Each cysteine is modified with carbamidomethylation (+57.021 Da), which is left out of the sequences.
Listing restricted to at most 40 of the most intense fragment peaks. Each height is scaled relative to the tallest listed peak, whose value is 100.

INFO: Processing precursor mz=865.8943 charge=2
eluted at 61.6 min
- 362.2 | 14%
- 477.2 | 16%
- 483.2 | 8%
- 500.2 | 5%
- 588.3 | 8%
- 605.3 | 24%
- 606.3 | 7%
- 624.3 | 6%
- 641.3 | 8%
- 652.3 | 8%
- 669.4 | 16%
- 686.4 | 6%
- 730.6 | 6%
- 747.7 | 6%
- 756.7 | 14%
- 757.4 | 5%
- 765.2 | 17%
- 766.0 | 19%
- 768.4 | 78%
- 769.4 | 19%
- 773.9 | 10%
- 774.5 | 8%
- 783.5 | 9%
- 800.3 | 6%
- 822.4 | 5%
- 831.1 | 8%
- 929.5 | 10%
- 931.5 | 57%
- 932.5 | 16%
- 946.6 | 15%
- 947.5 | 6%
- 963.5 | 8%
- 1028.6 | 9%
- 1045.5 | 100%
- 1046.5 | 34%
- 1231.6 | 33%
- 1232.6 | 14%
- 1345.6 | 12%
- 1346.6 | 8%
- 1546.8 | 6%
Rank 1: ALSNNWNYYQDSGAK (0.99)
Elemental formula: C76H107N21O26
Calculated mass: 1729.7696 Da
Precursor error: +2.6 ppm
Matched intensity: 80%
Backbone bonds with an ion: 10 of 14
Protein's organism: Mesomycoplasma hyopneumoniae
Neutral mass: 1729.774 Da
Residues the ladder does not order: A1-L2, S12-K15
Peak identities: y4+ = 362.2 | y5+ = 477.2 | y6+ = 605.3 | y7+ = 768.4 | y8+ = 931.5 | y9+ = 1045.5 | y10+ = 1231.6 | y11+ = 1345.6 | y12++ = 730.6 | y13+ = 1546.8 | y13++ = 773.9 | b5+ = 500.2 | b6+ = 686.4 | b7+ = 800.3 | b8+ = 963.5 | y6-NH3+ = 588.3 | y9-NH3+ = 1028.6 | b5-NH3+ = 483.2 | b6-NH3+ = 669.4 | b7-NH3+ = 783.5 | y6+ iso1 = 606.3 | y7+ iso1 = 769.4 | y8+ iso1 = 932.5 | y9+ iso1 = 1046.5 | y10+ iso1 = 1232.6 | y11+ iso1 = 1346.6

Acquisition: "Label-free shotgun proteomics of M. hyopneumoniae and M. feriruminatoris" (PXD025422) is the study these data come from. The study covers Mesomycoplasma hyopneumoniae 232 and Mycoplasma feriruminatoris. Enzyme: trypsin. Mass spectrometer: LTQ Orbitrap Velos. Fragmentation method: CID. The fragment scans are low resolution (about ±0.5 m/z).